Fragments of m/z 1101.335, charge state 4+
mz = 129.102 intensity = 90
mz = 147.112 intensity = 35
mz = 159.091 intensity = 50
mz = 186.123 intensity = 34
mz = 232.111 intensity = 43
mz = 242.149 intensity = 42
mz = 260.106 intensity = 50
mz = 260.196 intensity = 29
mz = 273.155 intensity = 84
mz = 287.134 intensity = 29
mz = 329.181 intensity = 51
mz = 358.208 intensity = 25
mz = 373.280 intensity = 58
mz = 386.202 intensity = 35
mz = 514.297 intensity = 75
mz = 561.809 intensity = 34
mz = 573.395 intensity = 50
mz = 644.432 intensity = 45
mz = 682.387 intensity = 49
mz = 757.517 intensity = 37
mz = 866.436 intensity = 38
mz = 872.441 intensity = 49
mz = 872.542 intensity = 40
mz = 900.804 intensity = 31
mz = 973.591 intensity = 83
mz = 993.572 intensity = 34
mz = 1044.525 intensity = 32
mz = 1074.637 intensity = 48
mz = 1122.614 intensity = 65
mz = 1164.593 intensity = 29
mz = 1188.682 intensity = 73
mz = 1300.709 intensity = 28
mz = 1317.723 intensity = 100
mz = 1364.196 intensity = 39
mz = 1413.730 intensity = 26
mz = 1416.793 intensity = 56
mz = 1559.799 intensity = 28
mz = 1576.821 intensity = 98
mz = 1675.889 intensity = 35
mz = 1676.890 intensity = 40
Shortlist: {"AGISGKPAPTIEWYKDDKELQTNALVC[Carbamidomethyl]VENTTDLASILIK": "99%"}
Modified residues: carbamidomethylation on C27
Elemental formula: C195H317N49O64S
Intensity explained: 91%
Cleavages seen: 22 of 39
Residues the ladder does not order: A1-I3, P7-A8, P9-I11, W13-Q21, T22-L25, S36-I37
Labelled peaks: y1-18 at 129.102, y1 at 147.112, immonium W at 159.091, int. GK at 186.123, int. VC[Carbamidomethyl]-28 at 232.111, b3 at 242.149, int. VC[Carbamidomethyl] at 260.106, y2 at 260.196, int. SGK at 273.155, int. TNA at 287.134, b4 at 329.181, a5 at 358.208, y3 at 373.280, b5 at 386.202, b6 at 514.297, b12(2+) at 561.809, y5 at 573.395, y6 at 644.432, b8 at 682.387, y7 at 757.517, y8 at 872.542, y9 at 973.591, b11 at 993.572, y10 at 1074.637, b12 at 1122.614, b21(2+) at 1164.593, y11 at 1188.682, y12 at 1317.723, b25(2+) at 1364.196, b26(2+) at 1413.730, y13 at 1416.793, y14-17 at 1559.799, y14 at 1576.821, y15 at 1675.889, y15 M+1 at 1676.890

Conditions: This sample is of Homo sapiens origin. The sample: clinical group: histologically normal; time: fetal; material: heart; extract: basic reversed-phase peptide fractionation; method: basic reversed-phase fractionation, LTQ Orbitrap Elite; fraction: 23. Cleaved with trypsin. Fragmentation type: HCD.